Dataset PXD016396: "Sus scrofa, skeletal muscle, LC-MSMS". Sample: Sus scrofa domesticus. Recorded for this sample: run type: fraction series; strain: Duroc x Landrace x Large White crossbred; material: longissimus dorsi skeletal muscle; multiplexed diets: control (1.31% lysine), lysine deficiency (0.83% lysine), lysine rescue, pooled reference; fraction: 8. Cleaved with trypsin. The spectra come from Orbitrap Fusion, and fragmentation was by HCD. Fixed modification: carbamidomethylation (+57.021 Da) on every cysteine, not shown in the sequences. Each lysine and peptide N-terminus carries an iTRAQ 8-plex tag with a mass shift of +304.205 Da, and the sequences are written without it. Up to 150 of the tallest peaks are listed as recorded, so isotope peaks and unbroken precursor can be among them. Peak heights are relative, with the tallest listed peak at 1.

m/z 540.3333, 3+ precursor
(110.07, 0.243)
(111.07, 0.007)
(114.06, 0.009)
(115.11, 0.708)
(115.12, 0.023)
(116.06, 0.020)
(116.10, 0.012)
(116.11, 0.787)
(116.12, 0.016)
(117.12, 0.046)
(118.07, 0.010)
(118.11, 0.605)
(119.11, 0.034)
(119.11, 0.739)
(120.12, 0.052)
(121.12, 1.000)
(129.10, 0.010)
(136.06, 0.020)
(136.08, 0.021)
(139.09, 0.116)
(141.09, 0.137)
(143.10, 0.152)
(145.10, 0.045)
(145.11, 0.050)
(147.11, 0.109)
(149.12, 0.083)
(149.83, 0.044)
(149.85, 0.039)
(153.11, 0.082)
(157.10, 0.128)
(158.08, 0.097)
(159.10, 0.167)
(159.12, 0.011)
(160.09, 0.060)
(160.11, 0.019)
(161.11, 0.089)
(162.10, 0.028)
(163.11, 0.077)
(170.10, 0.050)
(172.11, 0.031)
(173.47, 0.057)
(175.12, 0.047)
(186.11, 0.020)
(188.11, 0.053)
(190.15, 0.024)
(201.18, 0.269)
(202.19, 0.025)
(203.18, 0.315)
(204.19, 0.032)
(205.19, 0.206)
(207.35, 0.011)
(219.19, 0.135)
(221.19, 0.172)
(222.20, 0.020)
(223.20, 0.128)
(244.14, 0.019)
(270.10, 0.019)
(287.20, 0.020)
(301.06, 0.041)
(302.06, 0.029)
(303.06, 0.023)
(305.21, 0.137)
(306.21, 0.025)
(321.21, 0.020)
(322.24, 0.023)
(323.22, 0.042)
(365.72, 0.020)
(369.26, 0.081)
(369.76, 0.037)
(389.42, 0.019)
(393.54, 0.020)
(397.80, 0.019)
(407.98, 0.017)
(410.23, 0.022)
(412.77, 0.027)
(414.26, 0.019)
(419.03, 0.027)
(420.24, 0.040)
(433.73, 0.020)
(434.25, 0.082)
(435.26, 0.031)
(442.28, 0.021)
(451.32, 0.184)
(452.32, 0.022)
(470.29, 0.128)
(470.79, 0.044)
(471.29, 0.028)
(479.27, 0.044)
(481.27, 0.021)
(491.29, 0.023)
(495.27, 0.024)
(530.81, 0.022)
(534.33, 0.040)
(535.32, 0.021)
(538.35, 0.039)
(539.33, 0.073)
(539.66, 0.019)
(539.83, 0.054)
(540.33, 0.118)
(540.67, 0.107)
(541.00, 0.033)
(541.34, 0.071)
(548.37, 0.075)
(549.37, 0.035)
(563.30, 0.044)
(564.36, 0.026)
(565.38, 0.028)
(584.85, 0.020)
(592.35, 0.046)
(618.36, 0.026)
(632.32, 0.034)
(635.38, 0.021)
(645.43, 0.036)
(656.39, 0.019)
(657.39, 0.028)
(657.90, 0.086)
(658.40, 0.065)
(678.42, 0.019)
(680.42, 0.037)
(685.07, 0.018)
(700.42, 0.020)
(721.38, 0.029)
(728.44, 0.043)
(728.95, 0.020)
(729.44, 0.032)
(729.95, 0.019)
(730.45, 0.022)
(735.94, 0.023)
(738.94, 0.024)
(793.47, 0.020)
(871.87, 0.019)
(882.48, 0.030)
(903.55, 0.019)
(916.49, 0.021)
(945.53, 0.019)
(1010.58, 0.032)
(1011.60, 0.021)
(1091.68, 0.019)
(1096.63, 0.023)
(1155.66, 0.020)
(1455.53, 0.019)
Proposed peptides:
#1 KSDAASK: 90%
Mods: only the fixed ones | Molecular formula: C49[13C]21H123N18[15N]3O21 | Calculated mass: 1617.9818 Da | Precursor error: -2.3 ppm | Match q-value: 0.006 | Protein: Eukaryotic translation initiation factor 3 subunit M (EIF3M, A0A8D0MDK4) | Precursor neutral mass: 1617.978 Da | Residues whose order the peaks leave open: none
Peaks accounted for: 115.11 [tag reporter]; 115.12 [tag reporter]; 116.10 [tag reporter]; 116.11 [tag reporter]; 116.12 [tag reporter]; 117.12 [tag reporter]; 118.11 [tag reporter]; 119.11 [tag reporter]; 119.11 [tag reporter]; 120.12 [tag reporter]; 121.12 [tag reporter]; 369.26 [b1(2+)]; 369.76 [b1(2+)+i]; 412.77 [b2(2+)]; 451.32 [y1]; 452.32 [y1+i]; 470.29 [b3(2+)]; 470.79 [b3(2+)+i]; 471.29 [b3(2+)+2i]; 534.33 [precursor-H2O(3+)]; 538.35 [y2]; 540.33 [precursor(3+)]; 540.67 [precursor(3+)+i]; 541.00 [precursor(3+)+2i]; 584.85 [b6(2+)]; 592.35 [y3-NH3]; 680.42 [y4]; 882.48 [y6]